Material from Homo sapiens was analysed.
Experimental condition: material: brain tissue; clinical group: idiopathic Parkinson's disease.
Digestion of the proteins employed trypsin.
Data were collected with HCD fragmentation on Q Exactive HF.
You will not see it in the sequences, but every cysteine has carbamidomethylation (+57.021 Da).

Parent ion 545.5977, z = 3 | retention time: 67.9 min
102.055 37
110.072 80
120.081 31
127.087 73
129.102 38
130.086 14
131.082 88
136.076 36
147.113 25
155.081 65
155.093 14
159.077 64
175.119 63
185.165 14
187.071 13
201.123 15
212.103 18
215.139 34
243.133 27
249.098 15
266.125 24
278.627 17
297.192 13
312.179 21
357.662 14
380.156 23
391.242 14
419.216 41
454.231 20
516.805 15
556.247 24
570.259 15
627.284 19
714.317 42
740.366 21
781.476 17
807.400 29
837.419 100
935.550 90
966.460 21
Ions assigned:
- 102.055: E immonium
- 110.072: H immonium
- 127.087: int GP-CO
- 131.082: a2
- 155.081: int GP
- 159.077: b2
- 175.119: y1
- 187.071: int EG
- 212.103: int GPG
- 215.139: int LE-CO
- 243.133: int LE
- 312.179: y2
- 419.216: y7^2
- 454.231: int PGGLE
- 556.247: b7
- 570.259: y4
- 740.366: y6
- 837.419: y7
- 966.460: y8
Best hit: SAEGPGGLEPGLEEHR
Posterior probability: 99%
Mods: none
Theoretical neutral mass: 1633.7696 Da
Protein match: Protein FAM171A2 (FAM171A2, A8MVW0)
Location: 446-461
Neutral mass: 1633.771 Da
Order not shown by the fragments: S1-A2, E3-G7, G11-L12